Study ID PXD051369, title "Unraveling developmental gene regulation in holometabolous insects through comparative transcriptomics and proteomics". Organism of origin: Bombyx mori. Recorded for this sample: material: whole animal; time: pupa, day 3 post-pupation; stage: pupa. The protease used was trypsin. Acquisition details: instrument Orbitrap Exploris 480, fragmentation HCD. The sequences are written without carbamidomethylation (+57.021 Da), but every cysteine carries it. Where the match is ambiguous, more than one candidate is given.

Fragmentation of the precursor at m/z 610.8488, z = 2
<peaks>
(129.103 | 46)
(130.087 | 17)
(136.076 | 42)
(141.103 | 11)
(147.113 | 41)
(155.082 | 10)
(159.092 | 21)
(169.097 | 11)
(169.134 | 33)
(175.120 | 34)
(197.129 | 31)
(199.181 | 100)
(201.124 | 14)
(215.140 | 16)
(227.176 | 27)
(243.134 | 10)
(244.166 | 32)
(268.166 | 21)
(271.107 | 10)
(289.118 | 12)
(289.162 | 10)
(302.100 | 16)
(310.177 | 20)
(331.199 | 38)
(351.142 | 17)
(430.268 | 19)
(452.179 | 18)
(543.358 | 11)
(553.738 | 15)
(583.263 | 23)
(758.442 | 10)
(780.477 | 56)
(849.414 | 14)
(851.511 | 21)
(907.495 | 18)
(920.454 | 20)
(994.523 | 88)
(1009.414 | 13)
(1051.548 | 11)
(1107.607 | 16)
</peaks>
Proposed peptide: LLSSNYIVSPK (0.99)
Modifications: none
Formula: C56H93N13O17
Monoisotopic mass: 1219.6812 Da
From protein: Potassium channel domain-containing protein (A0A8R2AQJ8)
Position in protein: 177-187
Organism: Bombyx mori
Residues whose order the peaks leave open: S4-I7
Assigned peaks: {"129.103": "y1-H2O", "130.087": "y1-NH3", "136.076": "immonium Y", "147.113": "y1", "199.181": "a2", "201.124": "internal LS", "227.176": "b2", "244.166": "y2", "331.199": "y3", "430.268": "y4", "452.179": "internal SSNY", "907.495": "y8", "994.523": "y9", "1107.607": "y10"}